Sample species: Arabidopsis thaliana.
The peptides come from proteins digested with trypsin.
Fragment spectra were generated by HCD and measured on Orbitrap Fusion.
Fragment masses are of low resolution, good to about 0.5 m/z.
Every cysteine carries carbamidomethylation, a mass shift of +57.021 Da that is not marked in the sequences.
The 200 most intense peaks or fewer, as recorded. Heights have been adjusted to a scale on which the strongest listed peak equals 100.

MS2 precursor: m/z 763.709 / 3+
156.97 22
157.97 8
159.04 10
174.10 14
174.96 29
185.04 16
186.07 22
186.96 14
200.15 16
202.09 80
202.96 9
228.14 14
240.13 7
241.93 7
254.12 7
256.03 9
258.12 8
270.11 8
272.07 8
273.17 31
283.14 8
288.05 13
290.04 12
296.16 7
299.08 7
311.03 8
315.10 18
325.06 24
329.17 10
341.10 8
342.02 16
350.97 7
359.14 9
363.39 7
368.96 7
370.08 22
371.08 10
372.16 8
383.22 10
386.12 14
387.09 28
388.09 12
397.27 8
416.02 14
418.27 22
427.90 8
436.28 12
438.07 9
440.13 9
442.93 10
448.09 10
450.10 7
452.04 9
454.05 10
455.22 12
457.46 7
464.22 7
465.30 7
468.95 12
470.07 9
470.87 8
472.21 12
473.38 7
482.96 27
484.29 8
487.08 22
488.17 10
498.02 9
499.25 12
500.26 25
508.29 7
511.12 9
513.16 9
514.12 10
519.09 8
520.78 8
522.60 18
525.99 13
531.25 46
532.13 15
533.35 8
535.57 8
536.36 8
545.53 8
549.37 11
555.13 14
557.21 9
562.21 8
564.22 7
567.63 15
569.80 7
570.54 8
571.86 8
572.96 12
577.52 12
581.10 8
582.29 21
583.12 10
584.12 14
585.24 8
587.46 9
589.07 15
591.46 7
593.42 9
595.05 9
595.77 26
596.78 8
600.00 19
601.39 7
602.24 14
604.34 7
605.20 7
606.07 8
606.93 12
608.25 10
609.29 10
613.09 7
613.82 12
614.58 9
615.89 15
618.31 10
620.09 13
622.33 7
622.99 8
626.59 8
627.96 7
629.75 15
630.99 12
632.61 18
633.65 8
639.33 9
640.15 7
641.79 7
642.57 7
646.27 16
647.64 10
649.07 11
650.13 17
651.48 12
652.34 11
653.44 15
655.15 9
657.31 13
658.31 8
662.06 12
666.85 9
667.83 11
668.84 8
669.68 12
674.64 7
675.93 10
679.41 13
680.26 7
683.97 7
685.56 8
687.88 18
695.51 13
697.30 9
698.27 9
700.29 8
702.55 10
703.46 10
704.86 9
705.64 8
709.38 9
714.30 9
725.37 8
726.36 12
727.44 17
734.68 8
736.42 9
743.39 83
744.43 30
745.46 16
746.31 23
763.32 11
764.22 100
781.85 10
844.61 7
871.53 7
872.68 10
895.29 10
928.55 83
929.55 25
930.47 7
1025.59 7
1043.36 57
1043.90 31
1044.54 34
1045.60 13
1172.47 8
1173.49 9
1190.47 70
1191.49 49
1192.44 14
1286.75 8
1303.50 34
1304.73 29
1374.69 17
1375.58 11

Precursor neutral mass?
The neutral mass is 2288.105 Da, from (m/z − 1.00728) × 3.

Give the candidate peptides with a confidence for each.
1. SNANITGEQALFDGQPDLKDR	99%

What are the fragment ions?
928.55 = y8, 743.39 = y6, 202.09 = b2, 1190.47 = y10, 1043.36 = y9, 1191.49 = y10 isotope, 531.25 = y4, 1303.50 = y11, 273.17 = b3, 744.43 = y6 isotope, 174.96 = y1, 387.09 = b4, 595.77 = y10++, 500.26 = b5, 929.55 = y8 isotope, 418.27 = y3, 687.88 = y12++, 1374.69 = y12, 646.27 = y5, 532.13 = y4 isotope, 290.04 = y2, 1375.58 = y12 isotope, 871.53 = y7, 601.39 = b6